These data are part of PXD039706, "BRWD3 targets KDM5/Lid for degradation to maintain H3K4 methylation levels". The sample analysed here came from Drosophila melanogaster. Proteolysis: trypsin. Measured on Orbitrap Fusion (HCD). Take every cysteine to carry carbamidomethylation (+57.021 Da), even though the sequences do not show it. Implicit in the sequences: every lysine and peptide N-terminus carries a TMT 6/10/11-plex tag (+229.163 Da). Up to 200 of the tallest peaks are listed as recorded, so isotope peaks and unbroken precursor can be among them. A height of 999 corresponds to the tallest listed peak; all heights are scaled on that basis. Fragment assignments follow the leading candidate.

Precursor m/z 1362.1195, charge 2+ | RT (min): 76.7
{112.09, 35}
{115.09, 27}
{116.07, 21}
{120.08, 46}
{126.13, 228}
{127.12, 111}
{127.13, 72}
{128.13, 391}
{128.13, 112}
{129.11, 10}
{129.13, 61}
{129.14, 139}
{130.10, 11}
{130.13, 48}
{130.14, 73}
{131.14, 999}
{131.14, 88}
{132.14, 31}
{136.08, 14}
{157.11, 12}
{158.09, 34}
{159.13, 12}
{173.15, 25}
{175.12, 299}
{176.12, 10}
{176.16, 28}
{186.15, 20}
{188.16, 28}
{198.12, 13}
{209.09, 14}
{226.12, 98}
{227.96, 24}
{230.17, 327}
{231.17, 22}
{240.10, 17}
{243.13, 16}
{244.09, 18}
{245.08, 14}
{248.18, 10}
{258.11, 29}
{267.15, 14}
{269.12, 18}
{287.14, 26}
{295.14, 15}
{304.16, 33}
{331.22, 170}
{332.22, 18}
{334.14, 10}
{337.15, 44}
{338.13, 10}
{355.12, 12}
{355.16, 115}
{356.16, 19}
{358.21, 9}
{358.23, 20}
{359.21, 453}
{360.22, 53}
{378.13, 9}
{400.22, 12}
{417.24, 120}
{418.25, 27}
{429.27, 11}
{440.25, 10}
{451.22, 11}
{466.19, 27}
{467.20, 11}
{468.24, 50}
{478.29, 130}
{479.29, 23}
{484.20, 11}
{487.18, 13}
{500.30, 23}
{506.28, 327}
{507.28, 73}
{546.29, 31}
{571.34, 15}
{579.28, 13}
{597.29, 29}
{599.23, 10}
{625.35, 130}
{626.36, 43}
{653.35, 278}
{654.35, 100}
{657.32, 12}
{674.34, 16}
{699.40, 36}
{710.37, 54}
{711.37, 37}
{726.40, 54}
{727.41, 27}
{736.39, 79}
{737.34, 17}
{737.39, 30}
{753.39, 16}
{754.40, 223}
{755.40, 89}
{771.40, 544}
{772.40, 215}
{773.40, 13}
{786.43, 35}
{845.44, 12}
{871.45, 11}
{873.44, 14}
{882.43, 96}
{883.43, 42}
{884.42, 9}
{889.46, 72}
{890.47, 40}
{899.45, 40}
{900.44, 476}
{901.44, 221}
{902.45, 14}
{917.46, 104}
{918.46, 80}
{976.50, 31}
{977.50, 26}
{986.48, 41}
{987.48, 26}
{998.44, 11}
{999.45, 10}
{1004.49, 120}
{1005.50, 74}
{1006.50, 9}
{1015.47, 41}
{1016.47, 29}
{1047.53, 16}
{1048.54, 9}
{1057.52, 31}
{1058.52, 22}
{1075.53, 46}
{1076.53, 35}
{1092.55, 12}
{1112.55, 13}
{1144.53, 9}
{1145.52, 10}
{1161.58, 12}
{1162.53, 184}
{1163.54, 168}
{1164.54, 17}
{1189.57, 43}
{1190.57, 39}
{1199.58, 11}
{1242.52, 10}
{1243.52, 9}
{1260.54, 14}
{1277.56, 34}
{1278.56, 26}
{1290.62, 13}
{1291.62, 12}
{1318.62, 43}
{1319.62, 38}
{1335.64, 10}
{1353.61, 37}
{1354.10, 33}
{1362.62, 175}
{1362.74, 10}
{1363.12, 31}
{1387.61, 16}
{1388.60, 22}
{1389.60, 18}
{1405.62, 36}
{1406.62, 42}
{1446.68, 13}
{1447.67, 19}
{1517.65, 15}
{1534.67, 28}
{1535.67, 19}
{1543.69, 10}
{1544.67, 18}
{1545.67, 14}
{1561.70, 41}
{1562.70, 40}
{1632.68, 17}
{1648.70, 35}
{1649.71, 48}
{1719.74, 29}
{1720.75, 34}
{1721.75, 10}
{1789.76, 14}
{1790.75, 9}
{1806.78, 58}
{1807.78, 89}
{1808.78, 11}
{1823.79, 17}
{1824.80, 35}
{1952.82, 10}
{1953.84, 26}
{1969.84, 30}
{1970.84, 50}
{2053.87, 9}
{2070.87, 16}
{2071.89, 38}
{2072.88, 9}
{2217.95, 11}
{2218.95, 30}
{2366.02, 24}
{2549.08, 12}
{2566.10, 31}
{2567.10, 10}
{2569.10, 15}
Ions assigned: 175.12 y1+, 304.16 y2+, 417.24 y3+, 546.29 y4+, 674.34 y5+, 771.40 y6+, 900.44 y7+, 1015.47 y8+, 1162.53 y9+, 1277.56 y10+, 1405.62 y11+, 1534.67 y12+, 1648.70 y13+, 1719.74 y14+, 1806.78 y15+, 1969.84 y16+, 2070.87 y17+, 2217.95 y18+, 359.21 b1+, 506.28 b2+, 653.35 b3+, 754.40 b4+, 917.46 b5+, 1004.49 b6+, 1075.53 b7+, 1189.57 b8+, 1318.62 b9+, 1446.68 b10+, 1561.70 b11+, 1823.79 b13+, 1952.82 b14+, 157.11 y1-H2O+, 158.09 y1-NH3+, 287.14 y2-NH3+, 400.22 y3-NH3+, 657.32 y5-NH3+, 753.39 y6-H2O+, 882.43 y7-H2O+, 998.44 y8-NH3+, 1144.53 y9-H2O+, 1260.54 y10-NH3+, 1387.61 y11-H2O+, 1388.60 y11-NH3+, 1789.76 y15-NH3+, 2053.87 y17-NH3+, 736.39 b4-H2O+, 899.45 b5-H2O+, 986.48 b6-H2O+, 1057.52 b7-H2O+, 1543.69 b11-H2O+, 1544.67 b11-NH3+, 331.22 a1+, 478.29 a2+, 625.35 a3+, 726.40 a4+, 889.46 a5+, 976.50 a6+, 1047.53 a7+, 1161.58 a8+, 1290.62 a9+, 1353.61 parent-NH3++, 198.12 int PQ-CO, 226.12 int PQ, 240.10 int EQ-H2O, 243.13 int EL, 244.09 int NE, 245.08 int DE, 258.11 int EQ, 267.15 int FF-CO, 295.14 int FF, 337.15 int EPQ-H2O, 355.16 int EPQ, 378.13 int DFD, 468.24 int PQEL, 484.20 int EPQE, 487.18 int NEQD, 597.29 int PQELE, 112.09 imm R-NH3, 120.08 imm F, 129.11 imm R, 136.08 imm Y, 230.17 tag ion, 126.13 tag reporter, 127.12 tag reporter, 127.13 tag reporter, 128.13 tag reporter, 128.13 tag reporter, 129.13 tag reporter, 129.14 tag reporter, 130.13 tag reporter, 130.14 tag reporter, 131.14 tag reporter, 131.14 tag reporter, 132.14 tag reporter iso1, 176.12 y1+ iso1, 231.17 tag ion iso1, 332.22 a1+ iso1, 356.16 int EPQ iso1, 360.22 b1+ iso1, 418.25 y3+ iso1, 479.29 a2+ iso1, 507.28 b2+ iso1, 626.36 a3+ iso1, 654.35 b3+ iso1, 727.41 a4+ iso1, 737.39 b4-H2O+ iso1, 755.40 b4+ iso1, 772.40 y6+ iso1, 773.40 y6+ iso2, 883.43 y7-H2O+ iso1, 890.47 a5+ iso1, 901.44 y7+ iso1, 902.45 y7+ iso2, 918.46 b5+ iso1, 977.50 a6+ iso1, 987.48 b6-H2O+ iso1, 999.45 y8-NH3+ iso1, 1005.50 b6+ iso1, 1006.50 b6+ iso2, 1016.47 y8+ iso1, 1048.54 a7+ iso1, 1058.52 b7-H2O+ iso1, 1076.53 b7+ iso1, 1163.54 y9+ iso1, 1164.54 y9+ iso2, 1190.57 b8+ iso1, 1278.56 y10+ iso1, 1291.62 a9+ iso1, 1319.62 b9+ iso1, 1354.10 parent-NH3++ iso1, 1389.60 y11-NH3+ iso1, 1406.62 y11+ iso1, 1447.67 b10+ iso1, 1535.67 y12+ iso1, 1545.67 b11-NH3+ iso1, 1562.70 b11+ iso1, 1649.71 y13+ iso1, 1720.75 y14+ iso1, 1721.75 y14+ iso2, 1807.78 y15+ iso1, 1808.78 y15+ iso2, 1824.80 b13+ iso1, 1970.84 y16+ iso1, 2071.89 y17+ iso1, 2072.88 y17+ iso2
Rank 1: EFFTYSANEQDFDEPQELER
Conf.: very strong, 99%
Modified residues: only the fixed ones
Elemental formula: C118[13C]4H172N27[15N]O43
Calculated monoisotopic mass: 2722.2238 Da
Precursor mass error: +0.3 ppm
Measured neutral mass: 2722.224 Da